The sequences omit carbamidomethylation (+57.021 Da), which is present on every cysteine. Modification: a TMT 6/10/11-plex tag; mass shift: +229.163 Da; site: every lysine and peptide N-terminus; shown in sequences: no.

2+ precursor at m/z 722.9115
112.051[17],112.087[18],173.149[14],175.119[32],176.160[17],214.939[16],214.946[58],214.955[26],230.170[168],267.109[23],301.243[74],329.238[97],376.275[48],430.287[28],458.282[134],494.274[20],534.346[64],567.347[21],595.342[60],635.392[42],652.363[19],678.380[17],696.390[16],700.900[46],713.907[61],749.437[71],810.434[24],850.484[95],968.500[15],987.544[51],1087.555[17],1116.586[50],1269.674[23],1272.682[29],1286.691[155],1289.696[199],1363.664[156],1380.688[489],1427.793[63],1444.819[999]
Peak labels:
- 376.275: y1 +K
- 534.346: y3 +GT
- 635.392: y4 +T
- 749.437: y5 +N
- 850.484: y6 +T
- 987.544: y7 +H
- 494.274: y7 2+
- 1116.586: y8 +E
- 329.238: b1 +V
- 458.282: b2 +E
- 595.342: b3 +H
- 696.390: b4 +T
- 810.434: b5 +N
- 968.500: b7 +TG
- 678.380: b4-H2O
- 301.243: a1
- 430.287: a2
- 567.347: a3
- 713.907: prec-H2O 2+
- 1444.819: prec
- 230.170: whole tag
Interpretation: VEHTNTGTK - firm, 99%
Modified residues: only the fixed ones
Mass error: -0.2 ppm
Explained intensity: 60%
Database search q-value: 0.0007

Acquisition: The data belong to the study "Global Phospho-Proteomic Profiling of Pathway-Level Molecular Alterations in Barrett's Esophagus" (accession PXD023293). The sample under study is from Homo sapiens. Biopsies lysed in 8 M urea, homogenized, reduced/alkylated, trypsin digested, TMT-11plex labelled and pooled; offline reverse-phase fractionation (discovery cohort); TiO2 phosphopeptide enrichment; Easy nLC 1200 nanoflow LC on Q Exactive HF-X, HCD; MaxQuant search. Experimental condition: material: esophageal biopsy; multiplexed: Barrett's esophagus, paired adjacent normal and non-Barrett's control biopsies. Digestion enzyme: trypsin. These spectra were measured on Q Exactive HF-X. Processing: isotope clusters collapsed and converted to charge 1; other peaks left as measured.